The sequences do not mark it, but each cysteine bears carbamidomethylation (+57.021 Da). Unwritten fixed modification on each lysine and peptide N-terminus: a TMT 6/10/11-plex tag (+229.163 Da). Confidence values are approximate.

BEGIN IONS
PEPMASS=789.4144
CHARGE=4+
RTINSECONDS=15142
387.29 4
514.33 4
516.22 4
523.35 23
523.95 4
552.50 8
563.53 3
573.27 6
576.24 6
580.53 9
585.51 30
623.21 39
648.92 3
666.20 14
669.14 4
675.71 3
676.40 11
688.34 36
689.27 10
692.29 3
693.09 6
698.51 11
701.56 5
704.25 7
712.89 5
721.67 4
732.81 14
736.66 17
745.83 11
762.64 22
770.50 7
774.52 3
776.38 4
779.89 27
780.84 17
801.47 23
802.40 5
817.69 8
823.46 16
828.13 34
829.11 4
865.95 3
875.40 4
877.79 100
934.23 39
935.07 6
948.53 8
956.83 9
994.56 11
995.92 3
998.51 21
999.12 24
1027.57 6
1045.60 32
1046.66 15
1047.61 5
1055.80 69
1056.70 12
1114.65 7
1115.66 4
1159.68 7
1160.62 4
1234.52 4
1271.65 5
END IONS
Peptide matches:
* LGDPAEYAHLVQMVIENPFLN[Deamidated]GEVIR, probability 98%
Modified residues: deamidation on N21; Elemental formula: C140[13C]4H225N34[15N]O42S; Theoretical neutral mass: 3153.6372 Da; Mass error: -2.7 ppm; Protein match: 3-hydroxyacyl-CoA dehydrogenase type-2 (Hsd17b10, O70351); Protein positions: 227-252; Taxon: Rattus norvegicus; Measured neutral mass: 3153.628 Da
Identified fragments: 387.29 -> y3, 516.22 -> y4, 523.35 -> y9^2, 573.27 -> y5, 580.53 -> y10^2, 648.92 -> b10^2, 688.34 -> y6, 689.27 -> y6 13C, 698.51 -> b11^2, 701.56 -> y12^2, 762.64 -> b12^2, 801.47 -> y7, 802.40 -> y7 13C, 828.13 -> b13^2, 877.79 -> b14^2, 934.23 -> b15^2, 948.53 -> y8, 998.51 -> b16^2, 1027.57 -> y9-18, 1045.60 -> y9, 1055.80 -> b17^2, 1159.68 -> y10, 1160.62 -> y10 13C, 1271.65 -> y11-17

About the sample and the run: Taxonomy: Rattus norvegicus. Liver homogenised, or plasma depleted of six abundant proteins; SDS denaturation, TCEP/iodoacetamide, acetone precipitation, trypsin/LysC digest, TMT labelling, high-pH reversed-phase fractionation into 8 fractions; nanoLC C18 75 cm, Orbitrap Fusion Lumos SPS-MS3. The sample: strain: Han Wistar (RjHan:WI); time: 12 weeks on diet; diet: CDAA and CSAA animals mixed in one TMT plex. Peptides were produced with trypsin as the protease. How were the spectra acquired? On Orbitrap Fusion Lumos, using CID. Low-resolution MS/MS; allow 0.5 m/z on fragment masses.